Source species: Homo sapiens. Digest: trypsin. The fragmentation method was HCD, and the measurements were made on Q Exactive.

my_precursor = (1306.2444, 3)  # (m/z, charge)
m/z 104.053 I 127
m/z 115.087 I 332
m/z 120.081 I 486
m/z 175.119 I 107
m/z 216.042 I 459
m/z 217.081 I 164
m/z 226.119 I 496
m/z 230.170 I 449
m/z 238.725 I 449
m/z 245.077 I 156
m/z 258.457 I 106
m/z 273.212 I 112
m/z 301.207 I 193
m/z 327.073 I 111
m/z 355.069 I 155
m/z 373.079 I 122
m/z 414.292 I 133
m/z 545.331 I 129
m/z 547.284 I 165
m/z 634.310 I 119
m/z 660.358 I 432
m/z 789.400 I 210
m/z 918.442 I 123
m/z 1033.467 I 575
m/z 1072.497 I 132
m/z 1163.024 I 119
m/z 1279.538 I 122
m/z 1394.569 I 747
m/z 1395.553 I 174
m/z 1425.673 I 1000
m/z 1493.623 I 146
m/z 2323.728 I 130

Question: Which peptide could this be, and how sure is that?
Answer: (+229.16)-ALMDEEDMDDVVDADEY(+79.97)LIPQQGFFSSPSTSR (0.99)

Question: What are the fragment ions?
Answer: 104.053 = immonium M | 120.081 = immonium F | 175.119 = y(1) | 216.042 = immonium Y(ph) | 217.081 = internal-DE-CO | 226.119 = internal-PQ | 230.170 = cleaved tag | 245.077 = internal-DE | 273.212 = a(1) | 301.207 = b(1) | 355.069 = internal-EY(+79.97)-H2O | 373.079 = internal-EY(+79.97) | 414.292 = b(2) | 545.331 = b(3) | 547.284 = y(5) | 634.310 = y(6) | 660.358 = b(4) | 789.400 = b(5) | 918.442 = b(6) | 1033.467 = b(7) | 1072.497 = y(10) | 1279.538 = b(9) | 1394.569 = b(10) | 1425.673 = y(13) | 1493.623 = b(11)

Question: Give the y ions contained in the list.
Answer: y1, y5, y6, y10 and y13.

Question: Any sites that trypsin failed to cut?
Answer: None.

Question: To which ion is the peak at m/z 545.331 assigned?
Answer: The peak at m/z 545.331 belongs to b(3), i.e. the first 3 residues (ALM), charge 1+.

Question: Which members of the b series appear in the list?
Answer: b1, b2, b3, b4, b5, b6, b7, b9, b10 and b11.